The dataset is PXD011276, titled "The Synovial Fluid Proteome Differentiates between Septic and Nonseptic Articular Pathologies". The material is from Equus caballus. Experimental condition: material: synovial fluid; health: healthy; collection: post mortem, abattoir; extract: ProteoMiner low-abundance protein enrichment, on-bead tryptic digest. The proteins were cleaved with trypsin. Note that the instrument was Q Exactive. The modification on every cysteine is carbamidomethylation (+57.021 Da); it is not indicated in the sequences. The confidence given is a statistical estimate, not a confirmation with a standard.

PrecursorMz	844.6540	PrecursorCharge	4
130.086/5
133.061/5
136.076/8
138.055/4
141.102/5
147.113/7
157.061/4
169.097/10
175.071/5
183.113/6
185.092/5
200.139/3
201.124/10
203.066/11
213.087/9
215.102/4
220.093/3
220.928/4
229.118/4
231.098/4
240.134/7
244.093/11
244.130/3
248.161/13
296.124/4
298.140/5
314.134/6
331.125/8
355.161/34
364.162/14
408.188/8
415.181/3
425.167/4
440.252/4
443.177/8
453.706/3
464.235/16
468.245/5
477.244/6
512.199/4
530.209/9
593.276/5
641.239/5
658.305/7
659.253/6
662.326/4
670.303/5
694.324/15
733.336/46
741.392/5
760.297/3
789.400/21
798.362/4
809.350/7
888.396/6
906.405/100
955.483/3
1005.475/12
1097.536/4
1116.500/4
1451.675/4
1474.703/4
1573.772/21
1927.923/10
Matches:
1. PEHLGQNGVQREEVPAADLSDQVPDTESETK, probability 90%
Bond coverage: 14 of 30
Species: Equus caballus
Order taken from the database: P1-H3, G5-Q6, N7-E13, P15-D18, L19-Q22, S28-E29
Annotation: {"130.086": "y1-NH3", "141.102": "int. PA-CO", "147.113": "y1", "169.097": "int. PA", "175.071": "int. SD-CO", "183.113": "int. LS-H2O", "185.092": "int. PD-CO", "201.124": "int. LS", "203.066": "int. SD", "213.087": "int. PD", "229.118": "int. EV", "231.098": "int. TE", "240.134": "int. PAA", "244.093": "int. DQ", "248.161": "y2", "296.124": "int. PDT-H2O", "314.134": "int. PDT", "331.125": "int. SDQ", "355.161": "int. PAAD", "364.162": "b3", "443.177": "int. PDTE", "453.706": "y8²⁺", "464.235": "y4", "468.245": "int. PAADL", "477.244": "b4", "530.209": "int. PDTES", "593.276": "y5", "659.253": "int. PDTESE", "662.326": "b6", "694.324": "y6", "809.350": "y7", "888.396": "y8-H2O", "906.405": "y8", "1005.475": "y9", "1116.500": "y10-NH3", "1474.703": "b13", "1573.772": "b14", "1927.923": "b18"}